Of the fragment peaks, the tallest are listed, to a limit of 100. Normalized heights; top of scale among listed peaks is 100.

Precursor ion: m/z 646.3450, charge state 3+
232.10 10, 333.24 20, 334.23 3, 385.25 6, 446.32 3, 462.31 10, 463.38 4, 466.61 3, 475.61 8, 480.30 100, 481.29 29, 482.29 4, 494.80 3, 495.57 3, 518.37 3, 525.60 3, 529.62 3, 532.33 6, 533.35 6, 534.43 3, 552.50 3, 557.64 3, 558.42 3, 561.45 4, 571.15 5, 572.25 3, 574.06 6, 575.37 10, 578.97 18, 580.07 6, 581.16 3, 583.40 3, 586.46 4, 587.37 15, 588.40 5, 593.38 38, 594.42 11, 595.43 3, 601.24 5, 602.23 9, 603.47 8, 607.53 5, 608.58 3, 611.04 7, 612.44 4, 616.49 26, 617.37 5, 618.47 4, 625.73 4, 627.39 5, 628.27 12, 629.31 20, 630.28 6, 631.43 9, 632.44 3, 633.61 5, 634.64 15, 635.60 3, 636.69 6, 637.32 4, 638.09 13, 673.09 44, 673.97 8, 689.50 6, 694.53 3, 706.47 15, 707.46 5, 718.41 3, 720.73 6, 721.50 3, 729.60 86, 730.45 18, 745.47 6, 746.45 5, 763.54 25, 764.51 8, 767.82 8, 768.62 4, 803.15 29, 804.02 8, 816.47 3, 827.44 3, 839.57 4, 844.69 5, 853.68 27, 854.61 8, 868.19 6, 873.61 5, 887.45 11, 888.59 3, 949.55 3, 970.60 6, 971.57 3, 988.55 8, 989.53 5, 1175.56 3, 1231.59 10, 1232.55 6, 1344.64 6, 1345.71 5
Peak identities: {"232.10": "y2", "333.24": "y3", "480.30": "y4", "593.38": "y5", "706.47": "y6", "763.54": "y7", "949.55": "y8", "561.45": "y10++", "385.25": "b4", "532.33": "b5", "631.43": "b6", "816.47": "b8", "887.45": "b9", "988.55": "b10", "494.80": "b10++", "1231.59": "b12", "616.49": "b12++", "1344.64": "b13", "673.09": "b13++", "729.60": "b14++", "803.15": "b15++", "853.68": "b16++", "462.31": "y4-H2O", "575.37": "y5-H2O", "578.97": "b11-H2O++", "463.38": "y4-H2O 13C", "481.29": "y4 13C", "594.42": "y5 13C", "632.44": "b6 13C", "707.46": "y6 13C", "764.51": "y7 13C", "888.59": "b9 13C", "989.53": "b10 13C", "1232.55": "b12 13C", "1345.71": "b13 13C"}
Sequence: SPSLFVNAATWGLLFTGR
Chance of being right: 0.99
Modifications: none
Mass error: -3.9 ppm
Explained intensity: 62%
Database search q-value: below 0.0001
Order not shown by the fragments: S1-L4, N7-A8, G17-R18

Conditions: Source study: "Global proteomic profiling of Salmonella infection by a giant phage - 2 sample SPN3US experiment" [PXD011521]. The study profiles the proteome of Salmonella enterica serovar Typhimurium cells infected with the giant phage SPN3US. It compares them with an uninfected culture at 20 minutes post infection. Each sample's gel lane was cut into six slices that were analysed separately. Enzymatic digestion was performed using trypsin. Acquired on LTQ Orbitrap Velos. Fragment masses are of low resolution, good to about 0.5 m/z.